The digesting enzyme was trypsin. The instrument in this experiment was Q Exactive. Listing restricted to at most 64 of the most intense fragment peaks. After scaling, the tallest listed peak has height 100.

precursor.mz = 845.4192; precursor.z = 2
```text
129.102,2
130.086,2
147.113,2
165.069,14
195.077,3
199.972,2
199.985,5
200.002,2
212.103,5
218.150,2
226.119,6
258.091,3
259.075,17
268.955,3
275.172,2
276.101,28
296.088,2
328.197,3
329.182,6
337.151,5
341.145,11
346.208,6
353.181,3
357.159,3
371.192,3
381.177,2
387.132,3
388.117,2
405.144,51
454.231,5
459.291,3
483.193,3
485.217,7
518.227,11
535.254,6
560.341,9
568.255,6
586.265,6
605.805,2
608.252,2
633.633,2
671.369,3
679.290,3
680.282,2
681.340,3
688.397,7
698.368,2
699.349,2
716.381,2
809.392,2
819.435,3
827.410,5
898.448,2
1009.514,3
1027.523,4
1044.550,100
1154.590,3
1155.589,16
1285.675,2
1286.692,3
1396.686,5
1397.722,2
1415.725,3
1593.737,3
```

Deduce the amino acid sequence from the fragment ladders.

Neutral precursor mass: 1688.824 Da, from m/z 845.4192 at charge 2+.

In the y series, reading runs from the C-terminus and begins at water plus a proton (19.018):
y1 147.113: +128.095 = K
y2 218.150: +71.037 = A
y3 346.208: +128.058 = Q
y4 459.291: +113.083 = L/I
y5 560.341: +101.050 = T
y6 688.397: +128.056 = Q
y7 819.435: +131.038 = M
y9 1044.550: +225.115 = maybe P + Q; order not shown
Spacing between the final y ion and MH+: 645.28 = an open gap

We read the b series from the N-terminus, starting from a proton (1.007):
b2 276.101: +275.094 = maybe M(+15.99) + Q; order not shown
b3 405.144: +129.043 = E
b4 518.227: +113.083 = L/I

Given the precursor mass, the b ion at 518.227 and the y ion at 1044.550 break bonds that are 128.06 apart: Q

That gives [gap 275.094]ELQ[gap 225.115]MQTLQAK; these steps do not settle the rest. Leu and Ile weigh the same, so both are written L.

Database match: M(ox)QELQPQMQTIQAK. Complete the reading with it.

M(ox)Q accounts for the 275.094 gap (calc. 275.094).
PQ accounts for the 225.115 gap (calc. 225.111).
Calculated mass 1688.823 Da; observed 1688.824 Da.

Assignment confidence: 0.99
What each peak is:
129.10 → y1-H2O
130.09 → y1-NH3
147.11 → y1
212.10 → b2-CH4SO
218.15 → y2
226.12 → int(QP)
258.09 → b2-H2O
259.08 → b2-NH3
276.10 → b2
328.20 → y3-H2O
329.18 → y3-NH3
341.15 → b3-CH4SO
346.21 → y3
353.18 → int(QEL-H2O)
357.16 → int(PQM)
371.19 → int(QEL)
387.13 → b3-H2O
388.12 → b3-NH3
405.14 → b3
454.23 → b4-CH4SO
459.29 → y4
485.22 → int(QPQM)
518.23 → b4
560.34 → y5
586.27 → int(PQMQT)
671.37 → y6-NH3
688.40 → y6
699.35 → int(PQMQTI)
819.44 → y7
1027.52 → y9-NH3
1044.55 → y9
1154.59 → y10-H2O
1155.59 → y10-NH3